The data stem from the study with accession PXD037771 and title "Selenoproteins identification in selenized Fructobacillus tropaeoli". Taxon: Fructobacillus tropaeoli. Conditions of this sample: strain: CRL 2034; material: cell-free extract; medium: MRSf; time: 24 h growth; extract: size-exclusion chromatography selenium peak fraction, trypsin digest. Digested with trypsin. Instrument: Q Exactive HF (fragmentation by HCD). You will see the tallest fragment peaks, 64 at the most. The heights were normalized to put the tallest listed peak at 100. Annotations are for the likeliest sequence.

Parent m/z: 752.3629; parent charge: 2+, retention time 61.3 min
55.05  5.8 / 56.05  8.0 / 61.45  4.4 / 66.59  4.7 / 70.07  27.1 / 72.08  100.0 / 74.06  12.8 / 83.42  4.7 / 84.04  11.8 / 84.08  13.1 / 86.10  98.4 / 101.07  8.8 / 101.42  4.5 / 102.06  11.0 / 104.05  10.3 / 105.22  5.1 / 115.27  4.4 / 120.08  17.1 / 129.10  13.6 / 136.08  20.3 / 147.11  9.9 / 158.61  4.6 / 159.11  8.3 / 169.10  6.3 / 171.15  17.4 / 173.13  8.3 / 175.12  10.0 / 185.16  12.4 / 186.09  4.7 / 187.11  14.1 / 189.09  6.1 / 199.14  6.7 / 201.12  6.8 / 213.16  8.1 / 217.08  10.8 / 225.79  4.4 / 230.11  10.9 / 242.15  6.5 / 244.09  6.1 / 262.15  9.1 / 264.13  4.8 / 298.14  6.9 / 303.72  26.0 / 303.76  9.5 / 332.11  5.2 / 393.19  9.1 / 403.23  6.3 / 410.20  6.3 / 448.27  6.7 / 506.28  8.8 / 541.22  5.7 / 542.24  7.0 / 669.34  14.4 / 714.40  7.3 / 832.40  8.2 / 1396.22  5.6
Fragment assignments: immonium V = 72.08 | immonium E-H2O = 84.04 | immonium L/I = 86.10 | immonium Q = 101.07 | immonium E = 102.06 | immonium M = 104.05 | immonium Y = 136.08 | a2 = 159.11 | b2-H2O = 169.10 | y1 = 175.12 | b2 = 187.11 | int. SE-CO = 189.09 | int. SE = 217.08 | int. QL = 242.15 | int. DQ = 244.09 | y2 = 262.15 | b3-H2O = 298.14 | int. SED = 332.11 | y3 = 393.19 | y4 = 506.28 | b5-H2O = 541.22 | y5 = 669.34 | y6 = 832.40
Putative peptide: VSEDQLYYLMSR (confidence 99%)
Formula: C66H102N16O22S
Error: +2.5 ppm
Cleavages seen: 7 of 11
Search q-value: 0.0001